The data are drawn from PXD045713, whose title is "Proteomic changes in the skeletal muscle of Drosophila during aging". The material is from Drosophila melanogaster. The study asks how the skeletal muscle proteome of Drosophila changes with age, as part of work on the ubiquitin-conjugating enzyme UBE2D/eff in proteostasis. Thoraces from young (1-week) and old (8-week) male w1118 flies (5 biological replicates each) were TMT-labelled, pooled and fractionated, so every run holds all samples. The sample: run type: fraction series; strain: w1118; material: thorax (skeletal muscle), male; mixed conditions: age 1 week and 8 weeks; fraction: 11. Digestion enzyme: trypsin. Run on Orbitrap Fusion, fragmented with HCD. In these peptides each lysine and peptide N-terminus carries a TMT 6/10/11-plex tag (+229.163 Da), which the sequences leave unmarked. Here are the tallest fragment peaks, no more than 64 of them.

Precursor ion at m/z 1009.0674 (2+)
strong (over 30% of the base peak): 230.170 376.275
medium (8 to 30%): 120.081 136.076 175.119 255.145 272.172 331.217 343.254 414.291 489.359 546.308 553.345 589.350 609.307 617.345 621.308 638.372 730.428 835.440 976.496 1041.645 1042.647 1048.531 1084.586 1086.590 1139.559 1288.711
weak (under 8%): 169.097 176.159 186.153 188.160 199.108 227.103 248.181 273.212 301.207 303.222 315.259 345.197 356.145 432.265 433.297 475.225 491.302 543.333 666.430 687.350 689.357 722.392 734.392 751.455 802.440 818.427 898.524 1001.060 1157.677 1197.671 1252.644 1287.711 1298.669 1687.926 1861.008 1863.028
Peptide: TTNAIMDYIVLPALPR
Assignment confidence: confident
Modified residues: only the fixed ones
Elemental formula: C89[13C]4H154N21[15N]O25S
Calculated mass: 2016.1281 Da
Error: -3.9 ppm
Share of listed intensity explained: 48%
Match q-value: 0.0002
Protein: Diphthine--ammonia ligase (Dph6, Q8MRI4)
Residues: 691-706
Observed mass: 2016.120 Da
Residues the ladder does not order: M6-D7, P12-L14
Annotated peaks:
136.08 → imm. Y
175.12 → y1
230.17 → intact tag
255.15 → y2-NH3
272.17 → y2
303.22 → a1
331.22 → b1
432.27 → b2
546.31 → b3
553.35 → y5
589.35 → a4
617.35 → b4
666.43 → y6
730.43 → b5
976.50 → b7
1041.65 → y9
1042.65 → y9 M+1
1139.56 → b8
1252.64 → b9
1287.71 → y11
1288.71 → y11 M+1